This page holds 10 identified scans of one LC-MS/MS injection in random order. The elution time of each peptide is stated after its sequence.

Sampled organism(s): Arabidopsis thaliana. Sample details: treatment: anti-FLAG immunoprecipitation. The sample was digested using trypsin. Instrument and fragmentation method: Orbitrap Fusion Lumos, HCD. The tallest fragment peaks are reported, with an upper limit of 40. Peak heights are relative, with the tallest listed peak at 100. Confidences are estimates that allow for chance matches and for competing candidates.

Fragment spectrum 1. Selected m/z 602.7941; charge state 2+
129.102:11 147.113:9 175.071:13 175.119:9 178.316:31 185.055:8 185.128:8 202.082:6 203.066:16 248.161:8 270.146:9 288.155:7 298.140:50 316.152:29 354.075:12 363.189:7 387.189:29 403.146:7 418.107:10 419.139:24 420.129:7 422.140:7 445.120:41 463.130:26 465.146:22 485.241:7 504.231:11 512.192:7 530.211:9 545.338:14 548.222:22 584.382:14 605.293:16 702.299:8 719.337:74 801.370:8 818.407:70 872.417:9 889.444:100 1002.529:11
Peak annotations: 147.113 = y1, 248.161 = y2, 363.189 = y3, 605.293 = y5, 719.337 = y6, 818.407 = y7, 889.444 = y8, 1002.529 = y9, 203.066 = b2, 316.152 = b3, 387.189 = b4, 129.102 = y1-H2O, 801.370 = y7-NH3, 872.417 = y8-NH3, 185.055 = b2-H2O, 298.140 = b3-H2O, 175.071 = a2, 288.155 = a3, 185.128 = internal IA
Candidate peptides: {"DSIAVNNQDTK": 0.99}
RT: 18.7 min

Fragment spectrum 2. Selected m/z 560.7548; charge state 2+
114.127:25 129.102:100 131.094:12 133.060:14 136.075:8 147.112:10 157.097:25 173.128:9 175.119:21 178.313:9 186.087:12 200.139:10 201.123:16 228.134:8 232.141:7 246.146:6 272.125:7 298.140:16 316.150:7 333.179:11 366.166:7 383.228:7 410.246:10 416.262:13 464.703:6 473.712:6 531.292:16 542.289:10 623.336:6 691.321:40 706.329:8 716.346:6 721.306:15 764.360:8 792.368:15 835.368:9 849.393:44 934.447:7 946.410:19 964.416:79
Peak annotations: 175.119 = y1, 416.262 = y3, 531.292 = y4, 691.321 = y5, 792.368 = y6, 849.393 = y7, 964.416 = y8, 157.097 = b2, 272.125 = b3, 473.712 = y8-H2O^2, 129.102 = a2
Candidate peptides: {"GVDGTC[Carbamidomethyl]DQIR": 0.99}
RT: 20.1 min

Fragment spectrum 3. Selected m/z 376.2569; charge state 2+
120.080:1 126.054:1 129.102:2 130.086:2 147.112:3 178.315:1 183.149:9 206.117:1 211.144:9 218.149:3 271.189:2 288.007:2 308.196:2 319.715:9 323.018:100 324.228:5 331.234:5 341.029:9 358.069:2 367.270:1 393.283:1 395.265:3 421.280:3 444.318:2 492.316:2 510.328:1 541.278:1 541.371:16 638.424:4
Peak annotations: 147.112 = y1, 218.149 = y2, 331.234 = y3, 444.318 = y4, 541.371 = y5, 271.189 = y5^2, 638.424 = y6, 319.715 = y6^2, 211.144 = b2, 308.196 = b3, 421.280 = b4, 129.102 = y1-H2O, 130.086 = y1-NH3, 183.149 = a2, 393.283 = a4, 324.228 = internal PLL, 395.265 = internal PLLA, 492.316 = internal PPLLA
Candidate peptides: {"LPPLLAK": 0.90}
RT: 33.1 min

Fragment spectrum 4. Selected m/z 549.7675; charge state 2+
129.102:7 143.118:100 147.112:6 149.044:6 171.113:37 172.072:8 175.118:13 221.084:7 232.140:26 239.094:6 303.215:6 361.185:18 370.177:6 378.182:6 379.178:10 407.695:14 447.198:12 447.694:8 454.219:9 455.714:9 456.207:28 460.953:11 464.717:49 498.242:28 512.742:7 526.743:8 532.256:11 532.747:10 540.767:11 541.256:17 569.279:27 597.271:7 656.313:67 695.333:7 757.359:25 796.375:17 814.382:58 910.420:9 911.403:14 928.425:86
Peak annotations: 175.118 = y1, 232.140 = y2, 361.185 = y3, 498.242 = y4, 569.279 = y5, 656.313 = y6, 757.359 = y7, 379.178 = y7^2, 814.382 = y8, 407.695 = y8^2, 928.425 = y9, 464.717 = y9^2, 171.113 = b2, 370.177 = y7-H2O^2, 796.375 = y8-H2O, 910.420 = y9-H2O, 911.403 = y9-NH3, 455.714 = y9-H2O^2, 456.207 = y9-NH3^2, 512.742 = y10-NH3^2, 143.118 = a2, 540.767 = parent-H2O^2, 541.256 = parent-NH3^2, 172.072 = internal NG
Candidate peptides: {"GINGTSAHEGR": 0.99}
RT: 13.7 min

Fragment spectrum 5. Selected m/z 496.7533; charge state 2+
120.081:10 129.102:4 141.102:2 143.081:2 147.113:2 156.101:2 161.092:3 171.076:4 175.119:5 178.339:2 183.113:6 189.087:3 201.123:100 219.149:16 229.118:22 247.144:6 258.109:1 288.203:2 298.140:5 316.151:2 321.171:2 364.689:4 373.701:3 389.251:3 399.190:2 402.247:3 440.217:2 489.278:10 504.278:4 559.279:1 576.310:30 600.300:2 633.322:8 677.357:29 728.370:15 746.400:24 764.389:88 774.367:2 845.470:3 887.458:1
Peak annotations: 175.119 = y1, 288.203 = y2, 402.247 = y3, 489.278 = y4, 576.310 = y5, 677.357 = y6, 764.389 = y7, 229.118 = b2, 316.151 = b3, 559.279 = y5-NH3, 298.140 = b3-H2O, 399.190 = b4-H2O, 201.123 = a2, 161.092 = internal ST-CO, 171.076 = internal ST-H2O, 189.087 = internal ST
Candidate peptides: {"DLSTSSNLR": 0.99}
RT: 21.9 min

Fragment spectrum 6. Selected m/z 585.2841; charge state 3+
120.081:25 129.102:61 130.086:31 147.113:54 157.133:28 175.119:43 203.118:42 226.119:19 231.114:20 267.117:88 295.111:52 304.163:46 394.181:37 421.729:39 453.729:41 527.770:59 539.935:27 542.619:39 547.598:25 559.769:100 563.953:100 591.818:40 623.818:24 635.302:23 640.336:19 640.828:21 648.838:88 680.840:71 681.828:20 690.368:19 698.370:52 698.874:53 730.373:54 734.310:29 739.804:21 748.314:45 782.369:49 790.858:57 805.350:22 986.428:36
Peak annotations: 175.119 = y1, 304.163 = y2, 453.729 = y7^2, 559.769 = y9^2, 623.818 = y10^2, 680.840 = y11^2, 730.373 = y12^2, 295.111 = b2, 394.181 = b3, 421.729 = y7-CH4SO^2, 527.770 = y9-CH4SO^2, 591.818 = y10-CH4SO^2, 648.838 = y11-CH4SO^2, 698.370 = y12-CH4SO^2, 231.114 = b2-CH4SO, 267.117 = a2, 563.953 = parent-CH4SO^3, 120.081 = imm F, 698.874 = y12-CH4SO^2 13C
Candidate peptides: {"M[Oxidation]FVNKPDGM[Oxidation]IREER": 0.99}
RT: 21.8 min

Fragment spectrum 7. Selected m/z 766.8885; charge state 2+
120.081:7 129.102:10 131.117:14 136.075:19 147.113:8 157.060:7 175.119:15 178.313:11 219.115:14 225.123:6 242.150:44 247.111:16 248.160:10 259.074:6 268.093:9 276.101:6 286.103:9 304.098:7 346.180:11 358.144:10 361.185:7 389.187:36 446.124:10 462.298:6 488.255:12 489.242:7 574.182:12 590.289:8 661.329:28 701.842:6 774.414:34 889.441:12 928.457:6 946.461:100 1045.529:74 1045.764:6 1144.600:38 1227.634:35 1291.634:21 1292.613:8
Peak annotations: 175.119 = y1, 361.185 = y3, 489.242 = y4, 590.289 = y5, 661.329 = y6, 774.414 = y7, 889.441 = y8, 946.461 = y9, 1045.529 = y10, 1144.600 = y11, 1291.634 = y12, 242.150 = b2, 389.187 = b3, 488.255 = b4, 928.457 = y9-H2O, 1227.634 = y12-CH4SO, 701.842 = y13-NH3^2, 225.123 = b2-NH3, 219.115 = internal M[Oxidation]V-CO, 247.111 = internal M[Oxidation]V, 276.101 = internal QM[Oxidation], 346.180 = internal M[Oxidation]VV
Candidate peptides: {"IQM[Oxidation]VVGDIATQGER": 0.99}
RT: 29.3 min

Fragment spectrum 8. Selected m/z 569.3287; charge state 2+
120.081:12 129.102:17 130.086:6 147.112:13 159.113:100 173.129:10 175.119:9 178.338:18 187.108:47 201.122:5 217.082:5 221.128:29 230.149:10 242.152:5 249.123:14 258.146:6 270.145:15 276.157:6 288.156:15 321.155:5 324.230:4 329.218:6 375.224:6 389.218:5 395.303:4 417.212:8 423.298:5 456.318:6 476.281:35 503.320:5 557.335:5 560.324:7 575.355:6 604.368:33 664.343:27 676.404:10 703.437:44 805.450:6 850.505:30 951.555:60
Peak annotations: 147.112 = y1, 276.157 = y2, 375.224 = y3, 503.320 = y4, 604.368 = y5, 703.437 = y6, 850.505 = y7, 951.555 = y8, 476.281 = y8^2, 187.108 = b2, 288.156 = b3, 129.102 = y1-H2O, 130.086 = y1-NH3, 258.146 = y2-H2O, 270.145 = b3-H2O, 417.212 = b4-H2O, 159.113 = a2, 560.324 = parent-H2O^2, 173.129 = internal VT-CO, 201.122 = internal VT, 221.128 = internal TF-CO, 230.149 = internal TK, 249.123 = internal TF, 329.218 = internal VTK, 120.081 = imm F
Candidate peptides: {"SVTFVTKVEK": 0.99}
RT: 25.9 min

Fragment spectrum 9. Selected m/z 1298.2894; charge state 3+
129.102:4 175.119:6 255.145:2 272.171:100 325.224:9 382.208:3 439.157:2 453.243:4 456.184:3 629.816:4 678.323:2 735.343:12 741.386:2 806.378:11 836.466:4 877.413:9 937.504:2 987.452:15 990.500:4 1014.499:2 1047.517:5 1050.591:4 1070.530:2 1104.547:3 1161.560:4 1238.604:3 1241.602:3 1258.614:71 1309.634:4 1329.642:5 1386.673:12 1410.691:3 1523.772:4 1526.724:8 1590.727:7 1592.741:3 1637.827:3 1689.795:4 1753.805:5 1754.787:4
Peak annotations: 175.119 = y1, 272.171 = y2, 678.323 = y5, 735.343 = y6, 806.378 = y7, 877.413 = y8, 990.500 = y9, 1047.517 = y10, 1104.547 = y11, 1161.560 = y12, 1258.614 = y13, 629.816 = y13^2, 1329.642 = y14, 1386.673 = y15, 1590.727 = y17, 1753.805 = y18, 1238.604 = b13, 1309.634 = b14, 1410.691 = b15, 1523.772 = b16, 1637.827 = b17, 1070.530 = b22^2, 1689.795 = b36^2, 255.145 = y2-NH3, 1241.602 = y13-NH3, 1526.724 = y17-CH4SO, 456.184 = b6-H2O, 325.224 = internal PVK, 382.208 = internal PGGGL, 453.243 = internal PGGGLA
Candidate peptides: {"GSNGSAPVKPTNQATLNTSSNLYGM[Oxidation]GAPGGGLAAGYQDPR": 0.99}
RT: 34.0 min

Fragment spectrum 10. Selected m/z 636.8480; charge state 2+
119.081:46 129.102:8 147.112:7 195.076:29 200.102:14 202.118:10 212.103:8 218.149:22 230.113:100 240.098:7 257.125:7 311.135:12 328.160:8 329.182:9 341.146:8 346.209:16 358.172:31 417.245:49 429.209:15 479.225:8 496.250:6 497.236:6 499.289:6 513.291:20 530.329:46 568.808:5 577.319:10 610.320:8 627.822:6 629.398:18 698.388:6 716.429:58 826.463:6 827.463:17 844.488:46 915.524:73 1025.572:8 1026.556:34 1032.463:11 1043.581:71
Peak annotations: 147.112 = y1, 218.149 = y2, 346.209 = y3, 417.245 = y4, 530.329 = y5, 629.398 = y6, 716.429 = y7, 844.488 = y8, 915.524 = y9, 1043.581 = y10, 230.113 = b2, 358.172 = b3, 429.209 = b4, 129.102 = y1-H2O, 329.182 = y3-NH3, 827.463 = y8-NH3, 1025.572 = y10-H2O, 1026.556 = y10-NH3, 513.291 = y10-H2O^2, 577.319 = y11-H2O^2, 212.103 = b2-H2O, 341.146 = b3-NH3, 202.118 = a2, 200.102 = internal QA, 257.125 = internal QQ, 328.160 = internal QQA
Candidate peptides: {"TQQAQSVIAQAK": 0.99}
RT: 22.8 min